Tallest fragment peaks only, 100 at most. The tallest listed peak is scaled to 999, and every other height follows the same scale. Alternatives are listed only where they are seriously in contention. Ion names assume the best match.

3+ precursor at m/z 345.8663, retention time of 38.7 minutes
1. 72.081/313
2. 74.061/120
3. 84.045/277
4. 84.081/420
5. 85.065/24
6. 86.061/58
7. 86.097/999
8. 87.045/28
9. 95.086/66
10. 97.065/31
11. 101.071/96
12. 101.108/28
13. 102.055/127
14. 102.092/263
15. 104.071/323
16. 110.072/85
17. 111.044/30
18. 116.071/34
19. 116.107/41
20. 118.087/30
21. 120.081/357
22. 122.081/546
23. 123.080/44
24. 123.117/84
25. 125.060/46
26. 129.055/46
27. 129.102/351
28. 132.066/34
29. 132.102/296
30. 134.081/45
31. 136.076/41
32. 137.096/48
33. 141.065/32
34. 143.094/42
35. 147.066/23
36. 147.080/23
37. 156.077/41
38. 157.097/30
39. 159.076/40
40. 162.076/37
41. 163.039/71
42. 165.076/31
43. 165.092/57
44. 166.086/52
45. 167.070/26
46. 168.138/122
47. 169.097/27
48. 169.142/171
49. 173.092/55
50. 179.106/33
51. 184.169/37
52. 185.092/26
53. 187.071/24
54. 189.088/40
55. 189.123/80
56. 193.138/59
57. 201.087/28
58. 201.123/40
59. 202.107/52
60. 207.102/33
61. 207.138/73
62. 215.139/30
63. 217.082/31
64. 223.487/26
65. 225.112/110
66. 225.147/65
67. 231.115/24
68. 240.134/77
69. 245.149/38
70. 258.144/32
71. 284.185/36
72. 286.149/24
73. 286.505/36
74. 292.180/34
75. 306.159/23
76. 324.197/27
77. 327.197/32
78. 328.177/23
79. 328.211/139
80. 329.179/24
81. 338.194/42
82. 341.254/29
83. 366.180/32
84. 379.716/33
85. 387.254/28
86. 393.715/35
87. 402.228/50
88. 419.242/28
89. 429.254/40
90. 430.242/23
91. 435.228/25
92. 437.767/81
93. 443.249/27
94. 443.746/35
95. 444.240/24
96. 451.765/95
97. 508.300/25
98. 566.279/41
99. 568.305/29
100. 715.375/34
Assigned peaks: {"y1 +L": 132.10, "b2 +KE": 258.14, "b3 +A": 329.18, "b3(2+)": 165.09, "b6(2+) +KFA": 338.19, "b7(2+) +Q": 402.23, "y2-H2O": 215.14, "b2-H2O": 240.13, "b7-NH3(2+)": 393.72, "b8-H2O(2+)": 443.75, "b8-NH3(2+)": 444.24, "a1": 101.11, "imm(T)": 74.06, "imm(E-H2O)": 84.05, "imm(K-NH3)": 84.08, "imm(L/I)": 86.10, "imm(Q)": 101.07, "imm(E)": 102.06, "imm(F)": 120.08}
Ranking:
1. KEAKFAQTL 90%
Modifications: none; Elemental formula: C47H78N12O14; Theoretical neutral mass: 1034.5760 Da; Cleavages seen: 5 of 8; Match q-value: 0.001; Taxon: Homo sapiens; Measured neutral mass: 1034.577 Da

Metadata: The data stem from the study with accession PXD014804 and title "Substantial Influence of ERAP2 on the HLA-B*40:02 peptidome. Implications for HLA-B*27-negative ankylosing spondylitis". Taxon: Homo sapiens. No protease was added before measurement. Fragmentation: HCD; instrument: Q Exactive.